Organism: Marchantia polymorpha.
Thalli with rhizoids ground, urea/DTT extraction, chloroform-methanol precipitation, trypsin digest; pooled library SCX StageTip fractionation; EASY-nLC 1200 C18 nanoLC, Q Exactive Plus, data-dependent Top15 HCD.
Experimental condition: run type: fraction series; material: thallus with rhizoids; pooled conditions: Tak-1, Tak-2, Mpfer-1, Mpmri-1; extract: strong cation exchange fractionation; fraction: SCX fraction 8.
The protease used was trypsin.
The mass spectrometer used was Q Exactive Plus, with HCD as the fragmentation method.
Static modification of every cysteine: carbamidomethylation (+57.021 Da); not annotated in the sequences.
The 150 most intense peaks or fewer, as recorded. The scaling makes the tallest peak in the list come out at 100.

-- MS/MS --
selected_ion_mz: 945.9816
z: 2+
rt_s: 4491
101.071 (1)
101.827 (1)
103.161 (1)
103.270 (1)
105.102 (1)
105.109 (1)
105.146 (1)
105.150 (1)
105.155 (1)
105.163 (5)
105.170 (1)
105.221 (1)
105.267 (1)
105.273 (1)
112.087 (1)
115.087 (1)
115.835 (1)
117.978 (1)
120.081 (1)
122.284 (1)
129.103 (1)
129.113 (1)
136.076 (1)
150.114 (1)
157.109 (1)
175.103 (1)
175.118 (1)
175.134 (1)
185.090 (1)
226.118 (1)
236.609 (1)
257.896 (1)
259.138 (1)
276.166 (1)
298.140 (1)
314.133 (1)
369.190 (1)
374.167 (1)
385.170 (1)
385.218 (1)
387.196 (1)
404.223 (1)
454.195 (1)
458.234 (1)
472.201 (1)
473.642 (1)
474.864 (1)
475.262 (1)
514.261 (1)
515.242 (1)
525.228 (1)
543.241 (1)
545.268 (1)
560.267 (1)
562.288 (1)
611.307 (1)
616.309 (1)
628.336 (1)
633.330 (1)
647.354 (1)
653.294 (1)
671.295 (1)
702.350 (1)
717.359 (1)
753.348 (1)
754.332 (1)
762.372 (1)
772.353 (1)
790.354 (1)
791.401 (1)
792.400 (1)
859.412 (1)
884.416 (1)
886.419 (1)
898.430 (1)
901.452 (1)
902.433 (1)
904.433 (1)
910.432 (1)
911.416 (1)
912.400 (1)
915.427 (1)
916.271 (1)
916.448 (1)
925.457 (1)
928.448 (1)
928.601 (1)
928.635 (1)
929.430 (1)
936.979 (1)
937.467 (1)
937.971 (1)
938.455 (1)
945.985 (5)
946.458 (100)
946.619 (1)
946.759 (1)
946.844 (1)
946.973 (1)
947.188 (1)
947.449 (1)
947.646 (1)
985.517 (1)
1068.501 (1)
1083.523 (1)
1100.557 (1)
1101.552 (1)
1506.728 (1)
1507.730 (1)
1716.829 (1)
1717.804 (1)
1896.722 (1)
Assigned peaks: y1 +R (175.118), y5 (628.336), y6 +Y (791.401), y13 (1506.728), b3 +RLD (385.218), b4 +E (514.261), b6 +ST (702.350), b9 +GLI (985.517), b10 +D (1100.557), b15 (1716.829), y1-18 (157.109), y5-17 (611.307), y15-17 (1717.804), y15-17(2+) (859.412), b10-17 (1083.523), a1 (129.113), prec-18(2+) (936.979), prec-17(2+) (937.467), Q immonium (101.071), R-17 immonium (112.087), Y immonium (136.076), y6 M+1 (792.400), prec-17(2+) M+1 (937.971), b10 M+1 (1101.552), y13 M+1 (1507.730)
Assignment: RLDESTGLIDYPQIDR
Confidence: 80%
Competing matches: none
Neutral mass: 1889.949 Da